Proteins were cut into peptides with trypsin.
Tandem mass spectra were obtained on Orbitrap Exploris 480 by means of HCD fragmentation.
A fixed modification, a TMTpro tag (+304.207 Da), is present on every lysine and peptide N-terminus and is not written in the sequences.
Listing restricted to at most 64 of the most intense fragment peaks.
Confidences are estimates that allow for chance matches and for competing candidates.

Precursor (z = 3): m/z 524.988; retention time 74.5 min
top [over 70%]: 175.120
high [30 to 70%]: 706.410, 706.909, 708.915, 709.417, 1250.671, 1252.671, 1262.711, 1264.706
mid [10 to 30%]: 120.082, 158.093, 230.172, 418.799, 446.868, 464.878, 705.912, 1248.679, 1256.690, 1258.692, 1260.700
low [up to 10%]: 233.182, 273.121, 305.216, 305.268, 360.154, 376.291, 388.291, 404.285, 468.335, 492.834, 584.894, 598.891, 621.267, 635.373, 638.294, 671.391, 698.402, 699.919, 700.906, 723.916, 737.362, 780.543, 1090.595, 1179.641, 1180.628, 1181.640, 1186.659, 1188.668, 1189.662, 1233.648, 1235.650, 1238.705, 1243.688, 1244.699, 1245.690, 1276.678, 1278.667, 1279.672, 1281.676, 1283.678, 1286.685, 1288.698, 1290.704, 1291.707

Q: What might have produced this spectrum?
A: VKVNFSDR
Confidence: 98%

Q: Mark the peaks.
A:
y1 +R 175.120
y5 638.294
y6 +V 737.362
b1 +V 404.285
b2 2+ +K 418.799
b3 2+ +V 468.335
b5 2+ +NF 598.891
b7 2+ +SD 699.919
y1-NH3 158.093
y2-NH3 273.121
y3-NH3 360.154
y5-NH3 621.267
a1 376.291
imm. F 120.082
cleaved tag 305.216

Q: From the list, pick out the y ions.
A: y1, y5 and y6.